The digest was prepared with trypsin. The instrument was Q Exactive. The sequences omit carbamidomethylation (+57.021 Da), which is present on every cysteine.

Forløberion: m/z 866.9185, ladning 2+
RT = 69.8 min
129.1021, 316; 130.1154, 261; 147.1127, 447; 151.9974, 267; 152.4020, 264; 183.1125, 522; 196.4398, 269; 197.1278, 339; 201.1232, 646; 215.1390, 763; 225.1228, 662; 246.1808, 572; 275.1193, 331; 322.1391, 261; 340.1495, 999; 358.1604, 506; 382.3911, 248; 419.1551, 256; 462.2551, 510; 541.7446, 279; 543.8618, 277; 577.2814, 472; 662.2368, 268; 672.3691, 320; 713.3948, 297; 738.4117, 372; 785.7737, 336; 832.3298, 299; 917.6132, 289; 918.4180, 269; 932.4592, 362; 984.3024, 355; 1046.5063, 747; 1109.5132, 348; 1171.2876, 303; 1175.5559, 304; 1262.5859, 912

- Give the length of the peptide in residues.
  15 amino acid residues.

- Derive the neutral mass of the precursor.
  1731.822 Da. Working: subtract the proton mass 1.00728 from the m/z, then multiply by 2.

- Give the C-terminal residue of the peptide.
  The residue is lysine (K).

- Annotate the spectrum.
  129.1021 y1-H2O
147.1127 y1
183.1125 internal LS-H2O
201.1232 internal LS
215.1390 a2
225.1228 b2-H2O
246.1808 y2
340.1495 b3-H2O
358.1604 b3
462.2551 y4
577.2814 y5
932.4592 y8
1046.5063 y9
1175.5559 y10
1262.5859 y11

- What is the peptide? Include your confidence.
  ELDLSENNLQDSEVK (confidence 99%)

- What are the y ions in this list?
  y1, y2, y4, y5, y8, y9, y10 and y11.

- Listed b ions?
  b3.